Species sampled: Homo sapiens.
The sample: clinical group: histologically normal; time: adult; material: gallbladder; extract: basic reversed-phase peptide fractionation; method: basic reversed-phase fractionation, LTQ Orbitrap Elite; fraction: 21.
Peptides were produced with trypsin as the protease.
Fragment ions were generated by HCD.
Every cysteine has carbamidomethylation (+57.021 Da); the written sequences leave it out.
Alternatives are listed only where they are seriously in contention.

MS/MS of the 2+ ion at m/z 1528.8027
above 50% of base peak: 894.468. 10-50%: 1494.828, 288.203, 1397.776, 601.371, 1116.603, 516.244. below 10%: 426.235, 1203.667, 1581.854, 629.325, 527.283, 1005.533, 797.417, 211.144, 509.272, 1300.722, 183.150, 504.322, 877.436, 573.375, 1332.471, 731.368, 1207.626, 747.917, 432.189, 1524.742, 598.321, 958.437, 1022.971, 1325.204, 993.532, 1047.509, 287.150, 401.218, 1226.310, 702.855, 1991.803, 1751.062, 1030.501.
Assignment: ASGSFAPISQTPPSFSPPPPLVPPAPEDLR
Posterior probability: 90%
Runners-up: none
Calculated mass: 3055.5655 Da
Error: +8.3 ppm
Share of listed intensity explained: 78%
Backbone bonds with an ion: 12 of 29
Source protein: Sorbin and SH3 domain-containing protein 1 (SORBS1, Q9BX66)
Precursor neutral mass: 3055.591 Da
Peaks accounted for: y(2)+ +LR 288.203, y(5)+ +PED 629.325, y(7)+ +PA 797.417, y(8)+ +P 894.468, y(9)+ +V 993.532, y(11)+ +PL 1203.667, y(12)+ +P 1300.722, y(13)+ +P 1397.776, y(14)+ +P 1494.828, y(15)+ +S 1581.854, y(19)++ 1005.533, b(8)+ 731.368, b(11)+ +SQT 1047.509, y(8)-NH3+ 877.436, b(5)-H2O+ 432.189, int(PI-CO) 183.150, int(PI) 211.144, int(PISQ) 426.235, int(PPSFS) 516.244, int(PISQT) 527.283, int(PPPPLV) 601.371